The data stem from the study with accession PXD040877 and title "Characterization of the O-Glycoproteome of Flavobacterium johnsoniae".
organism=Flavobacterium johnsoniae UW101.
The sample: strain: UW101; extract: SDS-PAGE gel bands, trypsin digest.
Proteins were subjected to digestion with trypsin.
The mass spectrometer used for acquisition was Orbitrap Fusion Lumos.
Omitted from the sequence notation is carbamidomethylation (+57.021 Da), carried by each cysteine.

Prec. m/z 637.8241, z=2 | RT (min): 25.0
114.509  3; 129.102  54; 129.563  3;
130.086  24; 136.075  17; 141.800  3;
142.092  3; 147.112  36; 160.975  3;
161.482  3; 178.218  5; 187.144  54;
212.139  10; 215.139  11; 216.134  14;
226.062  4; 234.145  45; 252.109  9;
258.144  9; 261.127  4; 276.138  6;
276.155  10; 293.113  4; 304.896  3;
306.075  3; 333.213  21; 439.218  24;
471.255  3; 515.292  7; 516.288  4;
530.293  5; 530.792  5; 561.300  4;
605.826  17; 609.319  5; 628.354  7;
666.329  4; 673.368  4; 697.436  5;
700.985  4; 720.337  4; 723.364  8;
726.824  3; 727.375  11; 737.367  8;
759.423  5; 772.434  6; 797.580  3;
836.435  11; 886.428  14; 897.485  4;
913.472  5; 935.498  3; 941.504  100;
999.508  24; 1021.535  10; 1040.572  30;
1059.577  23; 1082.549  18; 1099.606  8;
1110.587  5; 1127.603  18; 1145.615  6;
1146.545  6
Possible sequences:
  KM(+15.99)LYNAVYEK (confidence 0.99)
PTMs: oxidation on M2; Molecular formula: C58H91N13O17S; Calculated mass: 1273.6377 Da; Protein: Lipoprotein (Fjoh_4478, A5FBE8); Residues: 147-156; Taxon: Flavobacterium johnsoniae; Residues the ladder does not order: none
Identified fragments: {"y1-18": 129.102, "y1": 147.112, "b8": 999.508, "y1-17": 130.086, "y3": 439.218, "y9-64": 1082.549, "imm(Y)": 136.075, "prec-64^2+": 605.826, "y7": 886.428, "b7": 836.435, "b2-64": 212.139, "y2": 276.155, "y2-18": 258.144, "y6": 723.364, "b6": 737.367, "b7-64": 772.434, "b2": 276.138, "y9": 1146.545, "y5": 609.319, "b6-17": 720.337, "b6-64": 673.368, "b5": 666.329, "b8-64": 935.498}
Probably mixed in: TIGSRPLTDVSK/2 at m/z 637.36, with b2 215.139, y2 234.145, y3 333.213, b5 515.292, y7 759.423, b9 941.504, b10 1040.572, y10 1059.577, b11 1127.603